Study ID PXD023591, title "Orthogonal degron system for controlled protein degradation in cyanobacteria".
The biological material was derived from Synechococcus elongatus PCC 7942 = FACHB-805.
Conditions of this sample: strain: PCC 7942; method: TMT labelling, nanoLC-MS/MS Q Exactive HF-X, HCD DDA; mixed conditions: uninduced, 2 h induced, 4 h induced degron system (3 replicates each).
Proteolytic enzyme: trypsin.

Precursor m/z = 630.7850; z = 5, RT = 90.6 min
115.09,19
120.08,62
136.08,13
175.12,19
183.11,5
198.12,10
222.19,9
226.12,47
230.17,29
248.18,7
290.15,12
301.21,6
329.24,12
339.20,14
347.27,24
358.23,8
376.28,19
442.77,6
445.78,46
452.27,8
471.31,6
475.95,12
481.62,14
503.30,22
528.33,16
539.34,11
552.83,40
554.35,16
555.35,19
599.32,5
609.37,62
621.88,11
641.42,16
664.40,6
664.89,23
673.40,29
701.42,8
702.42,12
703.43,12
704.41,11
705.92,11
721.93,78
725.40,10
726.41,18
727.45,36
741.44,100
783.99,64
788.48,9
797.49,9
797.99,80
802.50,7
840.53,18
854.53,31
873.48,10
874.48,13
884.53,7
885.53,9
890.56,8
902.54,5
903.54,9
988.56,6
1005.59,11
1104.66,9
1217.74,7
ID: [TMT6plex]-AGLGLFANLRPAAILPQLVDASSLK[TMT6plex]R (prob. 99%)
Mods: a TMT 6/10/11-plex tag on the N-terminus and a TMT 6/10/11-plex tag on K25; Chemical formula: C138[13C]8H247N37[15N]2O37; Theoretical neutral mass: 3148.8854 Da; Precursor error: +1.0 ppm; Bonds covered: 17 of 25; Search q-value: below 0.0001; Species: Synechococcus elongatus; Measured neutral mass: 3148.889 Da; Order not shown by the fragments: A7-R10, P11-A12, A21-K25
Fragment annotation:
mz,ion
120.08,imm. F
175.12,y_1
198.12,PQ-CO internal
226.12,PQ internal
230.17,intact tag
301.21,b_1
339.20,LPQ internal
358.23,b_2
445.78,y_6++
471.31,b_3
481.62,y_11+++
503.30,y_7++
528.33,b_4
552.83,y_8++
609.37,y_9++
621.88,b_10++
641.42,b_5
664.40,y_10-H2O++
664.89,y_10-NH3++
673.40,y_10++
705.92,b_12++
721.93,y_11++
741.44,b_13++
788.48,b_6
797.99,b_14++
802.50,y_5-NH3
854.53,b_15++
890.56,y_6
988.56,y_7-NH3
1005.59,y_7
1104.66,y_8
1217.74,y_9